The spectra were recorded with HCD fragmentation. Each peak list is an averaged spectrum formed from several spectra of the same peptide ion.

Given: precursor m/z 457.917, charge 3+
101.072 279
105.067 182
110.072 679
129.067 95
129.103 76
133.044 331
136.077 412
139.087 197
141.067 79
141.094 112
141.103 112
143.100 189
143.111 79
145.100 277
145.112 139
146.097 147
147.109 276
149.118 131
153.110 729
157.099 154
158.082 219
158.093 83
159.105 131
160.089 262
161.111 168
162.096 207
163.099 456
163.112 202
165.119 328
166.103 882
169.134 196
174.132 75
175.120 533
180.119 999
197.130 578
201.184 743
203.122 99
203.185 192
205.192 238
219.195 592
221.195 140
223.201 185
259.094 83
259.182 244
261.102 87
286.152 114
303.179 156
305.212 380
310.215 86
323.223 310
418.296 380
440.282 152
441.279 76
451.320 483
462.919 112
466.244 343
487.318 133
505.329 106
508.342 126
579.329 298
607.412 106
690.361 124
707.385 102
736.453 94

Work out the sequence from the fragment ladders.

Given a precursor m/z of 457.917 and a charge of 3+, the neutral mass equals 1370.729 Da.

y ions in order from the C-terminus, measured from water plus a proton (19.018):
y1 175.120: +156.102 = R
y2 303.179: +128.059 = Q
y3 466.244: +163.065 = Y
y4 579.329: +113.085 = L/I
y5 707.385: +128.056 = Q
Last y ion to whole peptide (MH+): 664.35 = an unassigned stretch

Here is the b series, read from the N-terminus and starting from a proton (1.007):
b1 418.296: +417.289 = L/I with the terminal +304.21
b2 505.329: +87.033 = S

b 505.329 plus y 707.385 differs from the neutral mass plus two protons by 160.03 = a mass that would fit C + G

These steps get as far as [+304.2054]-LS<160.03>QLYQR, leaving the gaps open. Leu and Ile weigh the same, so both are written L.

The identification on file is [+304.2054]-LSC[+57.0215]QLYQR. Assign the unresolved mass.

C[+57.0215] weighs 160.031, for the gap of 160.03.
The peptide's calculated mass is 1370.728 Da.

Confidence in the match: 99%
Matched peaks: imm Q at 101.07, imm C(cam) at 133.04, imm Y at 136.08, y1-NH3 at 158.09, y1 at 175.12, y2-NH3 at 286.15, y2 at 303.18, whole tag at 305.21, b1 at 418.30, y3 at 466.24, b2-H2O at 487.32, b2 at 505.33, y4 at 579.33, y5-NH3 at 690.36, y5 at 707.39